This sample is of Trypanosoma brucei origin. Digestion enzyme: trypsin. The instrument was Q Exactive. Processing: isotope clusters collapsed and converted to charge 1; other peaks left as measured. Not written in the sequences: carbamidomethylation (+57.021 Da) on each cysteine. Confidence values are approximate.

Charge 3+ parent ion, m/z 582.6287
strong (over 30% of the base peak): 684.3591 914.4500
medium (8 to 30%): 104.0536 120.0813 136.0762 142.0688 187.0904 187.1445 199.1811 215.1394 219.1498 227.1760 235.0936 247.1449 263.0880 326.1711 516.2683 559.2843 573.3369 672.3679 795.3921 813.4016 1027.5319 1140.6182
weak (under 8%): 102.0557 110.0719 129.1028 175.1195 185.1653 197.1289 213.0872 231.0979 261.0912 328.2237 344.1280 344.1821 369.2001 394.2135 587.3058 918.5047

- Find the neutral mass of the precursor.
  1744.864 Da, found by subtracting 1.00728 from the m/z and multiplying the difference by 3.

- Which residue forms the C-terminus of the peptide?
  Arginine, symbol R.

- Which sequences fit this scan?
  MMETIILTEPAFHGR [99%]

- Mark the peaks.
  E immonium: 102.0557
M immonium: 104.0536
H immonium: 110.0719
F immonium: 120.0813
y1: 175.1195
int(TI-CO): 187.1445
int(TI-H2O): 197.1289
int(II-CO): 199.1811
int(ET-H2O): 213.0872
int(TI): 215.1394
int(II): 227.1760
int(ET): 231.0979
a2: 235.0936
int(ME): 261.0912
b2: 263.0880
int(ETI-H2O): 326.1711
int(TII): 328.2237
int(ETI): 344.1821
y3: 369.2001
y4: 516.2683
y5: 587.3058
y6: 684.3591
y7-H2O: 795.3921
y7: 813.4016
y8: 914.4500
y9: 1027.5319
y10: 1140.6182

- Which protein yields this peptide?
  Serine/threonine-protein phosphatase (Tb05.45E22.710, Q57Z11), residues 154 to 168.

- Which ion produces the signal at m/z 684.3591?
  At m/z 684.3591: y6, corresponding to the last 6 residues (PAFHGR), charge 1+.

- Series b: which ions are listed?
  b2.

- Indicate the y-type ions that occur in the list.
  y1, y3, y4, y5, y6, y7, y8, y9 and y10.